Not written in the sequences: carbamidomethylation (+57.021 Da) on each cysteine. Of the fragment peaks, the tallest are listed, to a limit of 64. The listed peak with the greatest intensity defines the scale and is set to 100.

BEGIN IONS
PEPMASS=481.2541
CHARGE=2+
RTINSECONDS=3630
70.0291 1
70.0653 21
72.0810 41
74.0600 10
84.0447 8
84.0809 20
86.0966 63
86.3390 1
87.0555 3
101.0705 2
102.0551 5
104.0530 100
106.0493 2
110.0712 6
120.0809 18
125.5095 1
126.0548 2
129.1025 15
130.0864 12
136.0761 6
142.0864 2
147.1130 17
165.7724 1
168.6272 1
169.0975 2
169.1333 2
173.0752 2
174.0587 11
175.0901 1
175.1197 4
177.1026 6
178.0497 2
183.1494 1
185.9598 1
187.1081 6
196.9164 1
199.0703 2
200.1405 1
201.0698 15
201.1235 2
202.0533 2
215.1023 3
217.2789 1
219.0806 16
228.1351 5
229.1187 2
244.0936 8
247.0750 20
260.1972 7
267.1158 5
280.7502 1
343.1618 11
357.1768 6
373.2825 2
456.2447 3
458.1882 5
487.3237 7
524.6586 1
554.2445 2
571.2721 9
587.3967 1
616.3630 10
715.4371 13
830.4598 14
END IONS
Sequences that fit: {"MDVENLIK": "almost certain"}
Modified residues: none
Monoisotopic mass: 960.4950 Da
Intensity explained: 74%
Bonds covered: 7 of 7
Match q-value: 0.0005
From protein: ATP synthase subunit b (atpF, P56086)
Position in protein: 118-125
Species: Helicobacter pylori
Observed mass: 960.494 Da
Order not shown by the fragments: none
Matched peaks: 72.0810 = V immonium; 84.0447 = E-H2O immonium; 84.0809 = K-NH3 immonium; 86.0966 = L/I immonium; 87.0555 = N immonium; 102.0551 = E immonium; 104.0530 = M immonium; 129.1025 = y1-H2O; 130.0864 = y1-NH3; 147.1130 = y1; 187.1081 = int DV-CO; 200.1405 = int NL-CO; 201.1235 = int VE-CO; 215.1023 = int DV; 219.0806 = a2; 228.1351 = int NL; 229.1187 = int VE; 244.0936 = int EN; 247.0750 = b2; 260.1972 = y2; 343.1618 = int VEN; 357.1768 = int ENL; 373.2825 = y3; 456.2447 = int VENL; 458.1882 = int DVEN; 487.3237 = y4; 616.3630 = y5; 715.4371 = y6; 830.4598 = y7

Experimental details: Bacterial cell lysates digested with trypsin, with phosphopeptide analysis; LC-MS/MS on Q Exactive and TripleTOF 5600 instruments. Recorded for this sample: organism: Helicobacter pylori. Digestion enzyme: trypsin.